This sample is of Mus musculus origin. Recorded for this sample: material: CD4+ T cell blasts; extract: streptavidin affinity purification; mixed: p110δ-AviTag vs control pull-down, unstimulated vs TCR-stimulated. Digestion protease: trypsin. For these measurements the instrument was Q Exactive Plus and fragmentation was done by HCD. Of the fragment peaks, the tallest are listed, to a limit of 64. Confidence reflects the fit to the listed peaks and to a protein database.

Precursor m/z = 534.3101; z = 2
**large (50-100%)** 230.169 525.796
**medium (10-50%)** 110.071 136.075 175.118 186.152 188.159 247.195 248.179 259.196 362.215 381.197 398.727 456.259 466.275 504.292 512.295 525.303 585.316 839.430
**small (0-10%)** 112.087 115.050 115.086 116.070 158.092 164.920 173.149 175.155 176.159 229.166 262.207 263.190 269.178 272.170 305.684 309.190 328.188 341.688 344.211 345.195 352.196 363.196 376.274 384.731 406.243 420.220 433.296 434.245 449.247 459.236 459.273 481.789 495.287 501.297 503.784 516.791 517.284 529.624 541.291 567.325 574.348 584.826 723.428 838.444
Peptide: (tmt)-DRTPPPR - very strong, 98%
PTMs: a TMT 6/10/11-plex tag on the N-terminus | Monoisotopic mass: 1066.6086 Da | Precursor error: -2.8 ppm | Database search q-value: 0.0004 | Species: Mus musculus | Precursor neutral mass: 1066.606 Da
Matched peaks: 230.169: intact tag, 525.796: precursor-NH3++, 175.118: y1, 525.303: precursor-H2O++, 466.275: y4, 362.215: y6++, 585.316: b3-NH3, 398.727: b5++, 345.195: b1, 112.087: imm. R-NH3, 567.325: y5, 352.196: y3-NH3, 272.170: y2, 574.348: a3, 501.297: b2, 341.688: b4-NH3++, 449.247: y4-NH3, 158.092: y1-NH3, 723.428: y6